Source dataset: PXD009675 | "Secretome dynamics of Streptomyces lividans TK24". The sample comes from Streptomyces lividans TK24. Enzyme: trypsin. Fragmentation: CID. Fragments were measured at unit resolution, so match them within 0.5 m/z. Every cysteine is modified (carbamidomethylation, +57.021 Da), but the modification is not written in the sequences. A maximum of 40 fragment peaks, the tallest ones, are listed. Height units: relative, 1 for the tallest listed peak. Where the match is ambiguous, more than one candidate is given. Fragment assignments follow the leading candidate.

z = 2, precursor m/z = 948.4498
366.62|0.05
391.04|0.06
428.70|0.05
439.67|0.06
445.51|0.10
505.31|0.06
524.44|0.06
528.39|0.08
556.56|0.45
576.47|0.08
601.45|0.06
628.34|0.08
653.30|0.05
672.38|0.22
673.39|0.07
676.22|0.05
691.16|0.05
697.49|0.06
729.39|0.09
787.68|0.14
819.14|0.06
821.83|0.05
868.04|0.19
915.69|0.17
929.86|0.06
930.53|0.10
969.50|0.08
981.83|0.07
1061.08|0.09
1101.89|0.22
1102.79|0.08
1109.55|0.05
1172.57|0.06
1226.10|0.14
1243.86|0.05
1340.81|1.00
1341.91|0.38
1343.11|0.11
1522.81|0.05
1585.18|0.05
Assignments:
ion	m/z
y6+	672.38
y7+ +D	787.68
y8+ +Q	915.69
y9+ +W	1101.89
y11+ +AA	1243.86
y12+ +P	1340.81
y15++ +PAQ	819.14
b6+	556.56
b10+	981.83
b11+ +Q	1109.55
y14-NH3+	1522.81
a6+	528.39
y6+ 13C	673.39
y9+ 13C	1102.79
y12+ 13C	1341.91
Hits:
#1 SGDPAQPAAWQDPAELSR (confidence 90%)
Molecular formula: C81H122N24O29
Calculated mass: 1894.8810 Da
Cleavages seen: 7 of 17
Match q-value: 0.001
Taxon: Streptomyces lividans
Order taken from the database: S1-D3, P4-Q6, P13-R18